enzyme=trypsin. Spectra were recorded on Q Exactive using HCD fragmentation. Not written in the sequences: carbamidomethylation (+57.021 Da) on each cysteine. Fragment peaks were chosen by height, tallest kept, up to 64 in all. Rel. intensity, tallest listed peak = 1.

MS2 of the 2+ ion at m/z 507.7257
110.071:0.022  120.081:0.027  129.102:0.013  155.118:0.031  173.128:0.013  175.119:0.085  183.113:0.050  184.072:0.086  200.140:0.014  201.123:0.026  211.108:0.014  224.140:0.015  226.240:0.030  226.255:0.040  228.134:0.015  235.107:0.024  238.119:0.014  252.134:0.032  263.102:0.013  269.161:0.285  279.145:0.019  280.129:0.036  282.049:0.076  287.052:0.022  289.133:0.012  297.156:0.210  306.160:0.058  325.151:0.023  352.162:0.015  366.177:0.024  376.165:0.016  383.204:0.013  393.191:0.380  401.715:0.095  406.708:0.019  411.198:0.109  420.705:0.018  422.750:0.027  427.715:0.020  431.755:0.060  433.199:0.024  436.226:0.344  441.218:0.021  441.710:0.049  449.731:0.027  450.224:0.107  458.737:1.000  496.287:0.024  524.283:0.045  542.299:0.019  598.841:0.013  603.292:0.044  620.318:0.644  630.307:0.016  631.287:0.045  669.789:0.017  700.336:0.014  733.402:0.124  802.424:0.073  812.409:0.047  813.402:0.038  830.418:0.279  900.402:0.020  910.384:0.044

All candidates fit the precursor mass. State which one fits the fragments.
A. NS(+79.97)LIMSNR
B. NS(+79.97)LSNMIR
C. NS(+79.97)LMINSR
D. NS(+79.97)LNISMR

Select D (NS(+79.97)LNISMR). Matched b and y ions per candidate: 5 for A, 5 for B, 5 for C and 7 for D.

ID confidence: 0.99
Fragment annotation: internal IS-CO = 173.13, y1 = 175.12, internal IS-H2O = 183.11, b2-H3PO4 = 184.07, internal LN-CO = 200.14, internal IS = 201.12, internal LN = 228.13, b2 = 282.05, y2-NH3 = 289.13, b3-H3PO4 = 297.16, y2 = 306.16, y3-NH3 = 376.17, y3 = 393.19, y7-H3PO4²⁺ = 401.72, b4-H3PO4 = 411.20, p-H3PO4²⁺ = 458.74, b5-H3PO4 = 524.28, y5-NH3 = 603.29, y5 = 620.32, y6 = 733.40, y7-H3PO4 = 802.42, y7 = 900.40